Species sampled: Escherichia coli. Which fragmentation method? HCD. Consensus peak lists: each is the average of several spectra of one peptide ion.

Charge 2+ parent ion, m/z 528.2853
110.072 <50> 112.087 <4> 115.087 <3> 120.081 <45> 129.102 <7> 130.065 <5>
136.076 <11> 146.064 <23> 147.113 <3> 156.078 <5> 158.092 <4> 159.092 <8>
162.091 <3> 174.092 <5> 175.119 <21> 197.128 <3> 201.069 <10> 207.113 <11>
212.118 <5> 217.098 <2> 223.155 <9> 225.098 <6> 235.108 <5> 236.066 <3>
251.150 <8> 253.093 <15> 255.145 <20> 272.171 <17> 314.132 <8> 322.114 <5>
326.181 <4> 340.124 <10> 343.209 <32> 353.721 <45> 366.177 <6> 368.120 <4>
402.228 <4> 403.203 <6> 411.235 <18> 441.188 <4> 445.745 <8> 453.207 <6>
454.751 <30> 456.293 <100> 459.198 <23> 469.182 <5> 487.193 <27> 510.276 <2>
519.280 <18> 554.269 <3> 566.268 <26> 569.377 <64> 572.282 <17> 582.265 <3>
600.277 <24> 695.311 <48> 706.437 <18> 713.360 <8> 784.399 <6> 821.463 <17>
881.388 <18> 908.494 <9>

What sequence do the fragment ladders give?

The precursor, m/z 528.2853 with charge state 2+, has neutral mass 1054.556 Da.

Starting from water plus a proton (19.018), the y series reads from the C-terminus:
y1 175.119: +156.101 = R
y2 272.171: +97.052 = P
y3 343.209: +71.038 = A
y4 456.293: +113.084 = L/I
y5 569.377: +113.084 = L/I
y6 706.437: +137.060 = H
y7 821.463: +115.026 = D
y8 908.494: +87.031 = S
Final y -> MH+: 147.07 = F

b series, reading in from the N-terminus, initial value a proton (1.007):
b2 235.108: +234.101 = possibly A + Y, or F + S, or H + P (order not shown)
b4 487.193: +252.085 = possibly D + H (order not shown)
b5 600.277: +113.084 = L/I
b6 713.360: +113.083 = L/I
b7 784.399: +71.039 = A
Subtract the last b ion from the whole peptide (MH+, less water): 253.15 = possibly P + R (order not shown)

Match: FSDHIIAPR, calculated mass 1054.556 Da. The ladders do not distinguish L from I.

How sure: 0.99
Explained peaks:
  110.072 Imm-H
  112.087 Imm-R-NH3
  120.081 Imm-F
  158.092 y1-NH3+
  175.119 y1+
  207.113 a2+
  217.098 b2-H2O+
  223.155 HI-CO internal
  225.098 DH-CO internal
  235.108 b2+
  251.150 HI internal
  253.093 DH internal
  255.145 y2-NH3+
  272.171 y2+
  322.114 SDH-H2O internal
  326.181 y3-NH3+
  340.124 SDH internal
  343.209 y3+
  353.721 y6++
  366.177 DHI internal
  402.228 y7-H2O++
  411.235 y7++
  445.745 y8-H2O++
  453.207 SDHI internal
  454.751 y8++
  456.293 y4+
  459.198 a4+
  469.182 b4-H2O+
  487.193 b4+
  519.280 prec-H2O++
  569.377 y5+
  572.282 a5+
  582.265 b5-H2O+
  600.277 b5+
  706.437 y6+
  713.360 b6+
  784.399 b7+
  821.463 y7+
  908.494 y8+